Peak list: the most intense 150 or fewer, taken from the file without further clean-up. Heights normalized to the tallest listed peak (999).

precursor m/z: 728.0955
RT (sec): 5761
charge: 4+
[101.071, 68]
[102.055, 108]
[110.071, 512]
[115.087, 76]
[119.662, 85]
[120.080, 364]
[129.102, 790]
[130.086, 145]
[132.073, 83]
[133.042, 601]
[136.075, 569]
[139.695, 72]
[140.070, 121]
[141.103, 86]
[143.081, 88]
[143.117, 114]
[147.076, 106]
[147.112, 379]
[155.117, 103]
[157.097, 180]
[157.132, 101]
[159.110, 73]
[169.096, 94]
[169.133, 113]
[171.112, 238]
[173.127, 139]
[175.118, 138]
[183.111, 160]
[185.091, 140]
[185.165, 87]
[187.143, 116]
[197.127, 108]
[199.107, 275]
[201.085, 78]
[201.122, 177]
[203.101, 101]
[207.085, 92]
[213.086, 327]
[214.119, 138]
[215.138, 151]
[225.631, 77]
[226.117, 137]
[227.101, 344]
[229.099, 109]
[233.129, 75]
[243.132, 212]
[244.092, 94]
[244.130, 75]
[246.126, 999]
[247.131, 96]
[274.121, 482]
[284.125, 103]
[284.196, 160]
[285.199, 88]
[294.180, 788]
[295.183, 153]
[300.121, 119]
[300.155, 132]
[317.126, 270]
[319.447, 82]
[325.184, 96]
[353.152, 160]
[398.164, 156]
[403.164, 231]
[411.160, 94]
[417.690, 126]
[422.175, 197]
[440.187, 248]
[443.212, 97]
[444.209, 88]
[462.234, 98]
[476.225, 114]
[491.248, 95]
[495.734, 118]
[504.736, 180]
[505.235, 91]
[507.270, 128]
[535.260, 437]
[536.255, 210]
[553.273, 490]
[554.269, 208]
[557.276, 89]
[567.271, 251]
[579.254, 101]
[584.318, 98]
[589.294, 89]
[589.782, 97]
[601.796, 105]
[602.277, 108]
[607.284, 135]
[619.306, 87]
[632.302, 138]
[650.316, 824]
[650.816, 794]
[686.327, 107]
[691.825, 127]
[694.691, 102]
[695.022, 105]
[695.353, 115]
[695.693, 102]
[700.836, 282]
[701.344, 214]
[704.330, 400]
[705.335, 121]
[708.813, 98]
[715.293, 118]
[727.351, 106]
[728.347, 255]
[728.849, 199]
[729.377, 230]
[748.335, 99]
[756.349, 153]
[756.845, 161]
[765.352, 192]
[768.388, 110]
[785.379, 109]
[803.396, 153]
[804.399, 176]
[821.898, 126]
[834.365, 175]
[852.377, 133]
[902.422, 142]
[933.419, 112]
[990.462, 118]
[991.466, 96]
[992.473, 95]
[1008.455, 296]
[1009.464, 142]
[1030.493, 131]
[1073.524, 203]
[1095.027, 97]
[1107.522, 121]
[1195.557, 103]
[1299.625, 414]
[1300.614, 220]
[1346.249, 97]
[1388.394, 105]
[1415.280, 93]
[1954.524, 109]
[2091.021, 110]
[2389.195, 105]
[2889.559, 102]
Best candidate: TNHSIPDSVGVC(+57.02)IETPEGNVVHTGDFK
Estimated probability: 99%
Other possibilities: none in contention
Modifications: carbamidomethylation on C12; Molecular formula: C124H193N35O44S; Calculated monoisotopic mass: 2908.3661 Da; Precursor error: -4.5 ppm; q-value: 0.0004; Order not fixed by the main ion series: T1-H3, I13-E14, G18-V20, T23-D25
Annotation:
y1	147.112
y2	294.180
y5	567.271
y6	704.330
y7	803.396
y10	1073.524
y11^2+	601.796
y12	1299.625
y13^2+	700.836
y15^2+	821.898
b3	353.152
b4	440.187
b5	553.273
b6	650.316
b7	765.352
b8	852.377
b9^2+	476.225
b10	1008.455
b10^2+	504.736
b11	1107.522
b11^2+	554.269
y1-18	129.102
y1-17	130.086
y6-18	686.327
y7-18	785.379
y13-18^2+	691.825
y14-18^2+	756.349
y14-17^2+	756.845
b4-18	422.175
b5-18	535.260
b6-18	632.302
b8-18	834.365
b8-18^2+	417.690
b9-18	933.419
b10-18	990.462
b10-18^2+	495.734
int VG	157.097
int TP-28	171.112
int SI-28	173.127
int SI-18	183.111
int PD-28	185.091
int TP	199.107
int SI	201.122
int PD	213.086
int IE-28	215.138
int PE	227.101
int IE	243.132
int C(+57.02)I-28	246.126
int C(+57.02)I	274.121
int GVC(+57.02)	317.126
int PEGN	398.164
int C(+57.02)IE	403.164
int HTGD	411.160
imm(E)	102.055
imm(H)	110.071
imm(F)	120.080
imm(C(cam))	133.042
int C(+57.02)I-28 isotope	247.131
y2 isotope	295.183
b10^2+ isotope	505.235
y13^2+ isotope	701.344
y6 isotope	705.335
b10-18 isotope	991.466
b10-18 2nd isotope	992.473
b10 isotope	1009.464

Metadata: Digest: trypsin. Acquisition: HCD on Q Exactive.